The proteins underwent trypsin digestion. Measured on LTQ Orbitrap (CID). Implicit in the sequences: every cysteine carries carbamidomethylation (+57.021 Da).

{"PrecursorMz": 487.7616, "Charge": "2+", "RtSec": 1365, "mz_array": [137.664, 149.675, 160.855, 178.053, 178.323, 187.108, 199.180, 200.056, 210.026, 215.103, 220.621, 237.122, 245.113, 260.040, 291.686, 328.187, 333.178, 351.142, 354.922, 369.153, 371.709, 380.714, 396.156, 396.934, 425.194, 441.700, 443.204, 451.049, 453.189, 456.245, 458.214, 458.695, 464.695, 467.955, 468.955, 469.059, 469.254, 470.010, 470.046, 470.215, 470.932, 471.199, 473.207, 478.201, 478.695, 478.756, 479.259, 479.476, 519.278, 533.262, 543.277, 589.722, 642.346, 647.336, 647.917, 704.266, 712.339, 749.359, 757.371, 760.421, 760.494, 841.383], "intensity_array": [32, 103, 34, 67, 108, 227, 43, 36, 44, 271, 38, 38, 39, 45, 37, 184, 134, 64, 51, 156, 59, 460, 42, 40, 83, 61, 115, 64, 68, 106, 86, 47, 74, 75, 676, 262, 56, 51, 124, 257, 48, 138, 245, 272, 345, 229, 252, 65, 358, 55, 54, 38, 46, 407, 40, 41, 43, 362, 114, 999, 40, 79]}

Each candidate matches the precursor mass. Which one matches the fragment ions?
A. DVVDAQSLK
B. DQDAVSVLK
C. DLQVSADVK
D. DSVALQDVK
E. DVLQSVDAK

E, DVLQSVDAK.

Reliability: almost certain, 99%
Marked peaks: 187.108 [a2+] | 215.103 [b2+] | 328.187 [b3+] | 333.178 [y3+] | 371.709 [y7-H2O++] | 380.714 [y7++] | 456.245 [b4+] | 478.756 [precursor-H2O++] | 479.259 [precursor-H2O++ M+1] | 519.278 [y5+] | 543.277 [b5+] | 642.346 [b6+] | 647.336 [y6+] | 757.371 [b7+] | 760.421 [y7+]